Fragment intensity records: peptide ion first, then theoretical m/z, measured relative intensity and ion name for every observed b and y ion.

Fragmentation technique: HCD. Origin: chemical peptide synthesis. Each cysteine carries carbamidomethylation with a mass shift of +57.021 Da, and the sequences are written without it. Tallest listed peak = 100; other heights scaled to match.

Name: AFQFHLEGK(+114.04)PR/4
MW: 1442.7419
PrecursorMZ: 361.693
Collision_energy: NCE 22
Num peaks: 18
136.589 7 y2++
175.119 12 y1
191.115 100 y4+++
219.113 25 b2
257.658 4 y3++
272.172 64 y2
347.171 3 b3
366.533 4 y8+++
407.233 3 y6++
409.219 17 y9+++
458.242 35 y10+++
475.762 14 y7++
514.310 8 y3
549.296 38 y8++
571.331 21 y4
613.325 13 y9++
700.374 17 y5
813.458 11 y6

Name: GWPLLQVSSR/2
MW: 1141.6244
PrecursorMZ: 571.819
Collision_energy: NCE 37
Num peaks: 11
175.119 10 y1
244.108 23 b2
262.151 4 y2
341.161 4 b3
349.183 13 y3
448.251 23 y4
450.269 19 y8++
576.310 48 y5
689.394 100 y6
802.478 47 y7
899.531 85 y8

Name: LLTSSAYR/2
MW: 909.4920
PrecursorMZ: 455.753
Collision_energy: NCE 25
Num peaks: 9
175.119 2 y1
227.175 26 b2
328.223 3 b3
342.669 2 y6++
409.219 2 y3
496.251 8 y4
583.283 17 y5
684.331 100 y6
797.415 10 y7

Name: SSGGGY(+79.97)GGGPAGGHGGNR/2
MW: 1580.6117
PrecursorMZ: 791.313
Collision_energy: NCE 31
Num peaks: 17
175.119 11 y1
346.183 10 y3
403.205 70 y4
540.264 27 y5
597.285 35 y6
647.260 32 y14++
654.307 58 y7
675.770 39 y15++
704.281 100 y16++
747.797 35 y17++
822.397 59 y9
879.418 16 y10
928.320 8 b11
936.439 30 y11
993.461 90 y12
1179.422 15 b14
1236.491 13 y13

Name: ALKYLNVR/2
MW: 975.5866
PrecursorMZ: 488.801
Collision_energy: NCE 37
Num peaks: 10
175.119 12 y1
185.128 4 b2
274.187 3 y2
388.230 17 y3
396.740 9 y6++
476.287 3 b4
501.314 35 y4
664.378 100 y5
792.473 46 y6
905.557 2 y7

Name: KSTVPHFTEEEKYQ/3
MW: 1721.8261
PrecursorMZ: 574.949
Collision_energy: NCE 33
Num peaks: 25
147.076 100 y1
216.134 8 b2
310.140 53 y2
325.685 53 b6++
399.219 16 b7++
416.250 18 b4
438.235 20 y3
449.743 6 b8++
513.303 14 b5
567.277 16 y4
578.785 4 b10++
605.772 14 y9++
643.307 6 b11++
650.362 22 b6
654.299 51 y10++
696.320 10 y5
703.833 4 y11++
707.354 4 b12++
754.357 4 y12++
788.886 8 b13++
797.430 2 b7
797.873 18 y13++
825.362 8 y6
926.410 16 y7
1073.479 12 y8

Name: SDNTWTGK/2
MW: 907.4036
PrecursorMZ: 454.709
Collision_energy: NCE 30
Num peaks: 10
147.113 20 y1
203.066 72 b2
204.134 52 y2
305.182 84 y3
317.109 6 b3
418.157 10 b4
491.261 56 y4
592.309 45 y5
706.352 100 y6
821.379 29 y7

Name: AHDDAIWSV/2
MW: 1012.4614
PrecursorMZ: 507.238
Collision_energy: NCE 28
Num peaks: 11
118.086 32 y1
205.118 70 y2
209.103 7 b2
324.130 4 b3
391.198 19 y3
405.182 4 b7++
439.157 9 b4
510.194 49 b5
623.278 100 b6
809.358 32 b7
896.390 10 b8

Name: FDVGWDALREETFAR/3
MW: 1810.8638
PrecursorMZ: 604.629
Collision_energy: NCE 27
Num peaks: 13
175.119 2 y1
263.103 34 b2
362.171 4 b3
419.193 2 b4
454.733 2 y7++
494.272 2 y4
511.275 2 y8++
546.793 8 y9++
604.307 33 y10++
697.347 23 y11++
725.857 100 y12++
775.392 71 y13++
832.905 29 y14++

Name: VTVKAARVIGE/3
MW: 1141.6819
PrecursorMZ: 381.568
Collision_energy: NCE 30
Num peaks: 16
148.060 61 y1
201.123 58 b2
205.082 39 y2
363.735 90 b7++
413.269 30 b8++
422.256 71 y8++
469.811 10 b9++
471.790 6 y9++
498.322 19 b10++
499.324 7 b5
522.314 35 y10++
573.336 8 y5
644.373 26 y6
715.410 100 y7
726.462 11 b7
843.505 67 y8

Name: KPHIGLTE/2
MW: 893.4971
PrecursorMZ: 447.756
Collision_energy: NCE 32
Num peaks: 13
148.060 100 y1
226.155 38 b2
249.108 89 y2
267.163 7 b5++
323.705 12 b6++
363.214 14 b3
374.229 10 b7++
476.298 12 b4
533.319 33 b5
646.404 63 b6
669.357 8 y6
747.451 16 b7
766.409 8 y7

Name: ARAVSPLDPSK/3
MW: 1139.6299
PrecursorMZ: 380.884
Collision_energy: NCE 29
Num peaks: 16
147.113 18 y1
166.102 3 y3++
228.146 5 b2
234.145 22 y2
243.145 11 b5++
291.672 18 b6++
299.183 10 b3
328.684 17 y6++
331.198 100 y3
398.251 31 b4
446.225 25 y4
485.283 96 b5
559.309 16 y5
656.361 18 y6
695.420 1 b7
810.447 1 b8

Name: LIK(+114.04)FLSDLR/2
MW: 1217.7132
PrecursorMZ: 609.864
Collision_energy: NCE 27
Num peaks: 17
175.119 6 y1
227.175 19 b2
288.203 55 y2
403.230 5 y3
469.313 39 b3
490.262 30 y4
496.780 100 y7++
553.322 35 y8++
603.346 33 y5
616.382 10 b4
729.466 9 b5
750.414 98 y6
816.498 2 b6
931.525 13 b7
992.552 82 y7
1044.609 3 b8
1105.636 3 y8

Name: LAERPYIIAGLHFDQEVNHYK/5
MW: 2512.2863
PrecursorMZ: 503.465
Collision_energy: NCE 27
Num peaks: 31
147.113 3 y1
185.128 16 b2
281.143 2 y4++
310.176 10 y2
330.677 6 y5++
365.698 9 b6++
422.240 11 b7++
439.539 2 y10+++
447.235 6 y3
470.272 2 b4
496.241 2 y12+++
519.920 17 y13+++
557.614 17 y14+++
561.278 20 y4
590.275 8 y9++
658.805 21 y10++
660.346 18 y5
715.347 4 y11++
730.388 67 b6
743.857 47 y12++
777.062 2 y19+++
779.376 100 y13++
789.389 7 y6
798.930 2 b14++
835.918 45 y14++
843.472 17 b7
862.960 6 b15++
927.481 3 b16++
1032.474 5 y8
1084.615 3 b10
1179.543 7 y9